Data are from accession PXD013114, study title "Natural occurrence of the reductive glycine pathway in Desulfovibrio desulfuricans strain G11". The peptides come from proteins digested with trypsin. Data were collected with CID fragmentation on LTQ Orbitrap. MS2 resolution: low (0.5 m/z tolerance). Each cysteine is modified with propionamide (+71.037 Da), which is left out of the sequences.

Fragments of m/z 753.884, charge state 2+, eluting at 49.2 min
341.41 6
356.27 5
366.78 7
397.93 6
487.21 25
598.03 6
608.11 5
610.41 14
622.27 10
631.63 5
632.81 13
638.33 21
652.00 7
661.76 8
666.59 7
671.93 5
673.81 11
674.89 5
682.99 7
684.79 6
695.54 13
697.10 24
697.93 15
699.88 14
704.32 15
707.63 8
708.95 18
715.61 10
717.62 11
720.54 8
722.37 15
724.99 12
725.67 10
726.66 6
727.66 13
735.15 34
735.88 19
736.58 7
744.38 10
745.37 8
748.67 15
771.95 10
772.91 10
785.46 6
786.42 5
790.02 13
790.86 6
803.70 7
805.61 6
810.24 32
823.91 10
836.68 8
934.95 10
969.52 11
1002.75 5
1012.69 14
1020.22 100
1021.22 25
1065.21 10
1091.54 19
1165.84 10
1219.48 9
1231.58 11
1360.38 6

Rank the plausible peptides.
  CLKAPILSDSSCK (confidence 99%)

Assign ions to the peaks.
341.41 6 ?
356.27 5 ?
366.78 7 ?
397.93 6 b3-H2O
487.21 25 b4
598.03 6 ?
608.11 5 ?
610.41 14 y11²⁺ or y5
622.27 10 ?
631.63 5 ?
632.81 13 ?
638.33 21 ?
652.00 7 ?
661.76 8 ?
666.59 7 ?
671.93 5 ?
673.81 11 ?
674.89 5 ?
682.99 7 ?
684.79 6 ?
695.54 13 ?
697.10 24 y6
697.93 15 ?
699.88 14 ?
704.32 15 ?
707.63 8 ?
708.95 18 ?
715.61 10 ?
717.62 11 ?
720.54 8 ?
722.37 15 ?
724.99 12 ?
725.67 10 ?
726.66 6 ?
727.66 13 ?
735.15 34 ?
735.88 19 ?
736.58 7 ?
744.38 10 ?
745.37 8 ?
748.67 15 ?
771.95 10 ?
772.91 10 ?
785.46 6 ?
786.42 5 ?
790.02 13 ?
790.86 6 ?
803.70 7 ?
805.61 6 ?
810.24 32 y7
823.91 10 ?
836.68 8 ?
934.95 10 ?
969.52 11 ?
1002.75 5 ?
1012.69 14 ?
1020.22 100 y9
1021.22 25 y9 iso1
1065.21 10 ?
1091.54 19 y10
1165.84 10 ?
1219.48 9 y11
1231.58 11 ?
1360.38 6 b12

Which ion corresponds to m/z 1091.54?
The ion y10 gives the peak at m/z 1091.54; it corresponds to the last 10 residues (APILSDSSCK), charge 1+.

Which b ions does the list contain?
b4 and b12.